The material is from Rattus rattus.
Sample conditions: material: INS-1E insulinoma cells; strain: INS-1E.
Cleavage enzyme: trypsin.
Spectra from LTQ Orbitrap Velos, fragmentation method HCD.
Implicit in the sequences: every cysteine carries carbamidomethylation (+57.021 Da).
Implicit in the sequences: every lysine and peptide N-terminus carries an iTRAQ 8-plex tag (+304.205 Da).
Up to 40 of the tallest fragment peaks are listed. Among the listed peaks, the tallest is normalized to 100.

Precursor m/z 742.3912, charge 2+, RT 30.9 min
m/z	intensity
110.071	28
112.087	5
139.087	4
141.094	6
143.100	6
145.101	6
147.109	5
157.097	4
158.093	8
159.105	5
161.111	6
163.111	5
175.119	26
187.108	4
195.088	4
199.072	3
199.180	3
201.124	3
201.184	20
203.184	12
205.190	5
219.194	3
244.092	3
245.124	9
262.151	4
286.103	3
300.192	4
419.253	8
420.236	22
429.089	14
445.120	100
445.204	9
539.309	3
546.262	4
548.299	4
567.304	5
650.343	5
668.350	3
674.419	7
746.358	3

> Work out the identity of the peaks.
{"175.119": "y1", "262.151": "y2", "674.419": "y6", "419.253": "b1", "548.299": "b2", "158.093": "y1-NH3", "245.124": "y2-NH3", "746.358": "b4-CH4SO", "112.087": "immonium R-NH3"}

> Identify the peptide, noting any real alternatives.
NEM[Oxidation]DSVIISR
Match confidence: very high, 99%

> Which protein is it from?
Protein PALS1 (Pals1, B4F7E7, Rattus norvegicus), residues 273 to 282.

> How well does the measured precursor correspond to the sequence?
The computed m/z is 742.3900; the error is therefore +1.6 ppm.